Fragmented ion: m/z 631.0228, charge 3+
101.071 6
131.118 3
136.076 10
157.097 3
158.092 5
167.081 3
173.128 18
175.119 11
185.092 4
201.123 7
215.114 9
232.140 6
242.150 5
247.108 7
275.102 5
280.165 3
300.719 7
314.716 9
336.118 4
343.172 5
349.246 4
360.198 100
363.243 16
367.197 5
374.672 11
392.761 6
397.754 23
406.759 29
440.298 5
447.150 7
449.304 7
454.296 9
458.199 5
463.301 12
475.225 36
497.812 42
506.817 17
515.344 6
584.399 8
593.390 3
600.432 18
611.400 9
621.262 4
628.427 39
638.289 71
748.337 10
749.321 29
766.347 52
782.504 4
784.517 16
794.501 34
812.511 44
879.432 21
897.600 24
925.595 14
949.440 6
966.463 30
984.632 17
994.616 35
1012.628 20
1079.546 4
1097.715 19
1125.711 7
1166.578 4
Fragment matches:
mz,ion
175.119,y1 +R
232.140,y2 +G
360.198,y4 +GA
475.225,y5 +D
638.289,y6 +Y
766.347,y7 +Q
879.432,y8 +L
966.463,y9 +S
1079.546,y10 +L
1166.578,y11 +S
515.344,b3 +[+144.1021]-RLT
628.427,b4 +L
314.716,b4²⁺
363.243,b5²⁺ +P
812.511,b6 +S
406.759,b6²⁺
925.595,b7 +L
463.301,b7²⁺
1012.628,b8 +S
506.817,b8²⁺
1125.711,b9 +L
158.092,y1-NH3
215.114,y2-NH3
343.172,y4-NH3
458.199,y5-NH3
621.262,y6-NH3
748.337,y7-H2O
749.321,y7-NH3
374.672,y7-H2O²⁺
949.440,y9-NH3
611.400,b4-NH3
794.501,b6-H2O
397.754,b6-H2O²⁺
454.296,b7-H2O²⁺
994.616,b8-H2O
497.812,b8-H2O²⁺
600.432,a4
784.517,a6
897.600,a7
984.632,a8
1097.715,a9
157.097,int(PS-CO)
167.081,int(PS-H2O)
173.128,int(SL-CO)
185.092,int(PS)
201.123,int(SL)
242.150,int(LQ)
336.118,int(YDG)
101.071,immonium Q
136.076,immonium Y
Putative IDs:
1. [+144.1021]-RLTLPSLSLQYDGAGR	99%
Explained intensity: 93% | Cleavages seen: 12 of 15 | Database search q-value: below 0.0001 | Protein match: Alpha-N-acetylgalactosaminide alpha-2,6-sialyltransferase 2 (St6galnac2, C0J8I2) | Protein positions: 266-281 | Species: Mus musculus | Observed mass: 1890.047 Da

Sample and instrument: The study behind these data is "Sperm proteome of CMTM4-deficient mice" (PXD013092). The sample was obtained from Mus musculus. Enzyme: trypsin. MS/MS acquired on Q Exactive.